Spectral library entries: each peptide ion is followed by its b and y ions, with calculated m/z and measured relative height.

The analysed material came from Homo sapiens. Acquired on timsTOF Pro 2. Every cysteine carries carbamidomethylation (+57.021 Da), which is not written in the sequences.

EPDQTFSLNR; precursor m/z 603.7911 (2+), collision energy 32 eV
289.162 173 y2+
402.246 407 y3+
489.278 999 y4+
636.346 629 y5+
718.304 345 b6+
737.394 574 y6+
980.480 216 y8+
1077.532 136 y9+

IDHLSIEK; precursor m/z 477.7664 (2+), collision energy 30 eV
276.155 477 y2+
366.177 999 b3+
389.239 360 y3+
476.271 450 y4+
479.261 378 b4+
566.293 90 b5+
589.356 279 y5+
679.377 405 b6+
726.414 351 y6+
841.441 189 y7+

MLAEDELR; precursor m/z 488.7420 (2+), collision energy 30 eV
245.132 26 b2+
288.203 72 y2+
316.169 23 b3+
417.246 126 y3+
445.212 3 b4+
532.273 138 y4+
560.238 5 b5+
661.315 211 y5+
689.281 3 b6+
732.352 999 y6+
845.436 290 y7+

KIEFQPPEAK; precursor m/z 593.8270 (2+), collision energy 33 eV
218.150 546 y2+
242.186 107 b2+
347.193 161 y3+
371.229 249 b3+
444.245 171 y4+
518.297 63 b4+
541.298 999 y5+
646.356 185 b5+
669.357 171 y6+
816.425 214 y7+
840.461 49 b7+
945.468 210 y8+
969.504 112 b8+
1040.541 54 b9+
1058.552 244 y9+

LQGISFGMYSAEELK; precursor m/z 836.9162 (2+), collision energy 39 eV
242.150 670 b2+
260.197 695 y2+
299.171 889 b3+
389.239 536 y3+
412.255 573 b4+
499.287 524 b5+
518.282 500 y4+
589.319 999 y5+
646.356 122 b6+
676.351 597 y6+
703.377 585 b7+
839.415 487 y7+
970.455 292 y8+
1027.476 451 y9+
1084.513 158 b10+
1174.545 134 y10+
1261.577 122 y11+

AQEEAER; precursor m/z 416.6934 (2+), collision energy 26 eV
304.162 132 y2+
329.146 237 b3+
375.199 204 y3+
504.241 55 y4+
633.284 999 y5+
761.342 254 y6+

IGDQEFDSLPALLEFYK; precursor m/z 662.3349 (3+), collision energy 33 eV
310.176 406 y2+
457.245 375 y3+
490.776 702 y8++
543.241 702 b5+
586.287 765 y4+
690.309 156 b6+
805.336 468 b7+
812.455 578 y6+
883.492 734 y7+
892.368 172 b8+
980.545 999 y8+
1005.452 375 b9+

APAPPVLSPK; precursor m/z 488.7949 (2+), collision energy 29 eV
331.198 217 y3+
337.187 160 b4+
444.282 519 y4+
533.308 143 b6+
543.350 200 y5+
640.403 999 y6+
646.392 234 b7+
737.456 508 y7+
808.493 148 y8+
905.545 74 y9+

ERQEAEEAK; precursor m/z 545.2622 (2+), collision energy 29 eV
218.150 279 y2+
347.193 453 y3+
476.235 244 y4+
543.252 604 b4+
547.272 372 y5+
614.289 395 b5+
676.315 232 y6+
743.332 999 b6+
872.374 116 b7+
943.412 895 b8+

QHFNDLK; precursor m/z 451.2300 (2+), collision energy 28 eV
260.197 999 y2+
266.125 536 b2+
375.224 515 y3+
413.193 862 b3+
489.267 694 y4+
527.236 116 b4+
636.335 579 y5+
642.263 673 b5+
755.347 410 b6+
773.394 641 y6+